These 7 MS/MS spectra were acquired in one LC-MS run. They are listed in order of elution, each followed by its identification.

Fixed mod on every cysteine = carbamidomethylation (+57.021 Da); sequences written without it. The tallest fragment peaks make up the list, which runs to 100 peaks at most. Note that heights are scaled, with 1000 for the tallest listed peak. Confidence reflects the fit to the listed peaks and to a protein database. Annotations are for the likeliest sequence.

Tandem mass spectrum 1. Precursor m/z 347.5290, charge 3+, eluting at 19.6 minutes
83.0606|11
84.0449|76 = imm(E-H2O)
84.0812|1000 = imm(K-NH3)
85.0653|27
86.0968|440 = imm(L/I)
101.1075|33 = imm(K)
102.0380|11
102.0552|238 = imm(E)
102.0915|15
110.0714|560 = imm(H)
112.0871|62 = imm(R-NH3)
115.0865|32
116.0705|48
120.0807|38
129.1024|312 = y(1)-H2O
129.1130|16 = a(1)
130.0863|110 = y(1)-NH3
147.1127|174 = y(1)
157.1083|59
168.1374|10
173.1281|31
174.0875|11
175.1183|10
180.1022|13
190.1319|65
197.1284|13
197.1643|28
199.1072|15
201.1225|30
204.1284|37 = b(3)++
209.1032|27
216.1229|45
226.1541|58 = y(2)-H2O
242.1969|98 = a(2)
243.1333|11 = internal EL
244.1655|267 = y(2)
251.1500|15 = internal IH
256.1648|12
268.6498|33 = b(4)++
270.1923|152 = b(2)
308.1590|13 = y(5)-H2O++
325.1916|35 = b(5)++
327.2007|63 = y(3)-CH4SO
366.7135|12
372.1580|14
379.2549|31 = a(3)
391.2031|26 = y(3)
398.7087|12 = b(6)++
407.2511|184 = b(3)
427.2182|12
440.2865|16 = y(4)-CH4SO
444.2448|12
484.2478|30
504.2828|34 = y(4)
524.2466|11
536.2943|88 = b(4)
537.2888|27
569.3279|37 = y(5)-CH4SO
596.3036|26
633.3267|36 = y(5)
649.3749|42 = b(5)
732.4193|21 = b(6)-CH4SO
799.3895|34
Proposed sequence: RIHELM(+15.99)PK picked at isotope +1
Estimated confidence: confident
Monoisotopic mass: 1038.5644 Da | Explained intensity: 86%

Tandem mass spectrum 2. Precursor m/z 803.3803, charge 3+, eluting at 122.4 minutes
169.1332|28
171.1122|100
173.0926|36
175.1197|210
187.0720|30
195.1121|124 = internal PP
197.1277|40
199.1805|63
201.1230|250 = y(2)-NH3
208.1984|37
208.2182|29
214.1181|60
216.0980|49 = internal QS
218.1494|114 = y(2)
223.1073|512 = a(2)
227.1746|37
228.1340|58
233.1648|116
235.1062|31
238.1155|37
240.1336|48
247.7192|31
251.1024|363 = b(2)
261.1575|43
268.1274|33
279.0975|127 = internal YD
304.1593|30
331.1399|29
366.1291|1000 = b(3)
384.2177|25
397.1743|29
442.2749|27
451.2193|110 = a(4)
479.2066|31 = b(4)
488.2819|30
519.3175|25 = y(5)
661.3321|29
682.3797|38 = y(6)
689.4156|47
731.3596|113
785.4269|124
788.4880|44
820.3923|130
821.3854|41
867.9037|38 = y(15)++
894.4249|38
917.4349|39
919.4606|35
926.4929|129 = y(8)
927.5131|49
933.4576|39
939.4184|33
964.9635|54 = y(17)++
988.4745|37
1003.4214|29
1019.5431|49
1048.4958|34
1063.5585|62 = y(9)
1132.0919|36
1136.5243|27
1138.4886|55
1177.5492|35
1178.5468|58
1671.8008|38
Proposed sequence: SYDIPPPPM(+15.99)QSDHPFYSTIAK picked at isotope +1
Estimated confidence: probable
Monoisotopic mass: 2406.1202 Da | Explained intensity: 56%

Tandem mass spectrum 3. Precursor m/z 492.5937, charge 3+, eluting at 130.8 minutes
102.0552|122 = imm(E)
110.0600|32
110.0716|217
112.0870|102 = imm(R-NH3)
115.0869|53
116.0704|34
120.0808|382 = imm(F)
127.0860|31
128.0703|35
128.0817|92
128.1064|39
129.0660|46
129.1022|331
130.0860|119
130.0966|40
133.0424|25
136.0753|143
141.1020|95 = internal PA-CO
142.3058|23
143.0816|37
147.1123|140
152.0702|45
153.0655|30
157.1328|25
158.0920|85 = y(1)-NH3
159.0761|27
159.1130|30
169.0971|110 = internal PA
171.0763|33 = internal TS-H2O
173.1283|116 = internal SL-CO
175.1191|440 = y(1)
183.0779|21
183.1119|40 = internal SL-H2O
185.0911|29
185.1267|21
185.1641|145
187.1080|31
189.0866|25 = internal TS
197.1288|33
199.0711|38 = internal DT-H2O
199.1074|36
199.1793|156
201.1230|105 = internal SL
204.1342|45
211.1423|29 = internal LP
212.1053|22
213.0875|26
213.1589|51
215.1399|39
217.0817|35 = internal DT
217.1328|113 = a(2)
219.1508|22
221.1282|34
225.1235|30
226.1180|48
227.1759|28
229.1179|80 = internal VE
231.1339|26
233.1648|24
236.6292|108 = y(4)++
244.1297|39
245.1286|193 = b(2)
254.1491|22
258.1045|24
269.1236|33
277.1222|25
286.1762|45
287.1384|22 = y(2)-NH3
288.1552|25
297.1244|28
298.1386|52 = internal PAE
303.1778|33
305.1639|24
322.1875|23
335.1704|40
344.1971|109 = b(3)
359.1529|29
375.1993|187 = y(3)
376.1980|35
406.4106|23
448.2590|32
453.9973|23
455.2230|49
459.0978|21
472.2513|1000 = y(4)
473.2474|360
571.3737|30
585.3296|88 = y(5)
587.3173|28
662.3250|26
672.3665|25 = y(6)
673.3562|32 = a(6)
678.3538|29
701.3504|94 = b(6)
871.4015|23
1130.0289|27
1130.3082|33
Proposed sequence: PFVELDTSLPAER picked at isotope +2
Estimated confidence: confident
Monoisotopic mass: 1472.7511 Da | Explained intensity: 52%

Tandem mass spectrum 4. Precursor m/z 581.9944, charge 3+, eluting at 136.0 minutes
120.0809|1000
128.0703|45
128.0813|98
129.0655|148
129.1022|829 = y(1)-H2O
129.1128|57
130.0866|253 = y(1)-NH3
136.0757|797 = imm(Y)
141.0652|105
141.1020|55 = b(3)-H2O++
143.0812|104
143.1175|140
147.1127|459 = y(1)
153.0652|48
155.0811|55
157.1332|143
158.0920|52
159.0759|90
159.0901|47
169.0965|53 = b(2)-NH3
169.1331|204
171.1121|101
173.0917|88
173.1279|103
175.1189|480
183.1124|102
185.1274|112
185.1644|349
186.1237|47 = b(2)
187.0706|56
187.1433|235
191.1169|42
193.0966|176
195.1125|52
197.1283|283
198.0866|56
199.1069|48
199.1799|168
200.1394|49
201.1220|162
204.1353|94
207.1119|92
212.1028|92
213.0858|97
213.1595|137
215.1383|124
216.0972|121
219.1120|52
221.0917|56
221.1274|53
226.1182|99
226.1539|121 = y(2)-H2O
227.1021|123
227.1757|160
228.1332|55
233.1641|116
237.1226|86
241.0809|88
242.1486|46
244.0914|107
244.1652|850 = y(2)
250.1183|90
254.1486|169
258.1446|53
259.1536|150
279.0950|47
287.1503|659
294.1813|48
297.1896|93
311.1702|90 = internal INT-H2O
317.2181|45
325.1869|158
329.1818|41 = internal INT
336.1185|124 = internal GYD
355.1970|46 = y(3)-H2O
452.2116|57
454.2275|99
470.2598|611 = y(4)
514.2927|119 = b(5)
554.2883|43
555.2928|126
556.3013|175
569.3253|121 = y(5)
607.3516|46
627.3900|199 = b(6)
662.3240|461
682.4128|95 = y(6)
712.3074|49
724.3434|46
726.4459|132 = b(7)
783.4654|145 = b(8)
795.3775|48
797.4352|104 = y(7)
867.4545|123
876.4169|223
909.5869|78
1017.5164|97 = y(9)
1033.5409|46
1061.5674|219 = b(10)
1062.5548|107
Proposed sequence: KGINTLVGYDLVPEPK picked at isotope +1
Estimated confidence: confident
Monoisotopic mass: 1741.9614 Da | Explained intensity: 36%

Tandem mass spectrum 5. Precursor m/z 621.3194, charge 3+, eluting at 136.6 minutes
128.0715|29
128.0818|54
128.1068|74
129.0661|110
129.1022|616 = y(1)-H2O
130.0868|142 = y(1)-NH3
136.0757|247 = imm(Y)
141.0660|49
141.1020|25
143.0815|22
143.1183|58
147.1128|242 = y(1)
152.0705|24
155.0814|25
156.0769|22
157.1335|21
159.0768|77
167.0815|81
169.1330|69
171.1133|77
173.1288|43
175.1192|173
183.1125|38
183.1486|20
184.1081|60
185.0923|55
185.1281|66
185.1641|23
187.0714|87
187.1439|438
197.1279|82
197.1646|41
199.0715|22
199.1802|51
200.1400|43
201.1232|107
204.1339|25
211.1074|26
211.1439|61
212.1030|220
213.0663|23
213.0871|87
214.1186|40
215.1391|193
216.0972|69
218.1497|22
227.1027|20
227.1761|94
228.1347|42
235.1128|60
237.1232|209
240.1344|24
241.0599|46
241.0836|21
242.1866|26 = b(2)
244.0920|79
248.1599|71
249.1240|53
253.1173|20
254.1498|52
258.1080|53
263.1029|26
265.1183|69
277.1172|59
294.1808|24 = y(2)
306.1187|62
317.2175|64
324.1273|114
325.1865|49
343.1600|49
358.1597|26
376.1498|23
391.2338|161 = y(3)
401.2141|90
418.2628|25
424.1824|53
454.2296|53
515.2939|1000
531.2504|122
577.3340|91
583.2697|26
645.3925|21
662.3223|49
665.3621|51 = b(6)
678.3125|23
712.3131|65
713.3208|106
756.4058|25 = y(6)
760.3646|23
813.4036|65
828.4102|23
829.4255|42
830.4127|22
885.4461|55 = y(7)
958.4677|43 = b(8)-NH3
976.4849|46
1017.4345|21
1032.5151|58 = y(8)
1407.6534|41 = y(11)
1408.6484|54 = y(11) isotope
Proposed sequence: KIPNPDYFEDLHPFK picked at isotope +2
Estimated confidence: probable
Monoisotopic mass: 1858.9254 Da | Explained intensity: 22%

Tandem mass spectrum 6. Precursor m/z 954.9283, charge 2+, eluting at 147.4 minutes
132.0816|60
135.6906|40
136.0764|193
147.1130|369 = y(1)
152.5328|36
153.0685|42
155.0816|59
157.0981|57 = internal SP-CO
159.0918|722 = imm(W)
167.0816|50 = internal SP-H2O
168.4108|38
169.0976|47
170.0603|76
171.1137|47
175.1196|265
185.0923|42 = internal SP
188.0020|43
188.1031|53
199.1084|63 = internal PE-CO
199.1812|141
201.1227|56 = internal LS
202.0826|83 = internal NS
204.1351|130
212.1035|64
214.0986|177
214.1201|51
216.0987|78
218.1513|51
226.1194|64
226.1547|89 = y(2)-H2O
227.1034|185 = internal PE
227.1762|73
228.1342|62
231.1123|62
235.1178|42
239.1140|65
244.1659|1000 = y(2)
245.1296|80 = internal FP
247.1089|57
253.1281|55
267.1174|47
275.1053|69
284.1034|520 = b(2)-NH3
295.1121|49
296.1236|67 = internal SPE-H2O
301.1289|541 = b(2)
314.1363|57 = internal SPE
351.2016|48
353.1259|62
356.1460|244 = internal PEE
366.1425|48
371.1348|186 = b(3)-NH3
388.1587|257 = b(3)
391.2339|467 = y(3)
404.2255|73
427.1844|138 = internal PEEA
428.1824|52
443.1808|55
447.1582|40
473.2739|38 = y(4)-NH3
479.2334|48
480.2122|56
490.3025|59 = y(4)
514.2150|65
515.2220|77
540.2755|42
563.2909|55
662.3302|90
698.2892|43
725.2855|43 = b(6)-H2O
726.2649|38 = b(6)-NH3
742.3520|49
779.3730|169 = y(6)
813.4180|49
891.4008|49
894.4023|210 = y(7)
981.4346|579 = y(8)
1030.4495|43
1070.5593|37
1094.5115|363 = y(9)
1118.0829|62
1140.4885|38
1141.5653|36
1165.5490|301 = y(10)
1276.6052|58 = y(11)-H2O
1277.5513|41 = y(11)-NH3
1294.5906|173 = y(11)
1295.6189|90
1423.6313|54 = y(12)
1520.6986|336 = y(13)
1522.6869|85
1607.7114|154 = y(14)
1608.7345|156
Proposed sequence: WNSPEEALSDCEVFPK picked at isotope +1
Estimated confidence: confident
Monoisotopic mass: 1906.8407 Da | Explained intensity: 67%

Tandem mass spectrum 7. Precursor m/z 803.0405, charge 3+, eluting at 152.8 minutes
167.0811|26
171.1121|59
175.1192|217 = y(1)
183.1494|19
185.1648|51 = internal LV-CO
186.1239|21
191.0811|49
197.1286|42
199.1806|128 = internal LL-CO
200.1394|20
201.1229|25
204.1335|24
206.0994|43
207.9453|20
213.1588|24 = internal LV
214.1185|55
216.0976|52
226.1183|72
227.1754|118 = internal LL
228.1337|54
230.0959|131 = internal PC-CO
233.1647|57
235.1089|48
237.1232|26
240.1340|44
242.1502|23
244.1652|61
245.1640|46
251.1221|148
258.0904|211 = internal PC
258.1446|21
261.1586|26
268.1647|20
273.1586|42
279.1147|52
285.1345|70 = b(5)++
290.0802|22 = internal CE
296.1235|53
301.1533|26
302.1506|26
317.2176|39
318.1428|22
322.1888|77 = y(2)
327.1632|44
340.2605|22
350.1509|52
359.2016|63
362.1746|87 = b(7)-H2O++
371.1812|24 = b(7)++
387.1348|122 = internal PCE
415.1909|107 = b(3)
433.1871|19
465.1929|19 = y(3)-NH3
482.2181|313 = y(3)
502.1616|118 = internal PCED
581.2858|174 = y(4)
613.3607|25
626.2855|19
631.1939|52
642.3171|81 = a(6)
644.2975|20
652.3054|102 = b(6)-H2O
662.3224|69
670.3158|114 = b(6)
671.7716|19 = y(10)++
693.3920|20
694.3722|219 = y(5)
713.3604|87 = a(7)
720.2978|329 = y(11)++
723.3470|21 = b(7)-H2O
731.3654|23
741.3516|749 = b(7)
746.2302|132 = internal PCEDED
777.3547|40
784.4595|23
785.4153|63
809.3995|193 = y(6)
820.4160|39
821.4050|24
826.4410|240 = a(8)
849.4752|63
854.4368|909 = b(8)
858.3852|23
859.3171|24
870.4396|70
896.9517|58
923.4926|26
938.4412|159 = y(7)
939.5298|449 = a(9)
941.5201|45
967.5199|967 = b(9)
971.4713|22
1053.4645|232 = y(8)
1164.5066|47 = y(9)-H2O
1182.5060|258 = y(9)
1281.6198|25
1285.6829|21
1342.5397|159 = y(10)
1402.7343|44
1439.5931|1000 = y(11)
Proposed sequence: REEPGTALLPCEDEDLVCFR picked at isotope +1
Estimated confidence: confident
Monoisotopic mass: 2405.0991 Da | Explained intensity: 78%

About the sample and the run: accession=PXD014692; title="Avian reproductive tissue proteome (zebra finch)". Sample species: Taeniopygia guttata. Gonads dounced in RIPA buffer, 150 µg protein run on NuPAGE gel, 4 molecular-weight fractions per sample, in-gel trypsin digestion, StageTip desalting; EASY-nLC 1200 C18 215-min gradient, Q Exactive HF Top20 DDA, MaxQuant LFQ. Recorded for this sample: run type: fraction series; extract: RIPA buffer protein extract, SDS-PAGE in-gel tryptic digest. Proteolysis was carried out with trypsin. The technique used to fragment the peptides was HCD.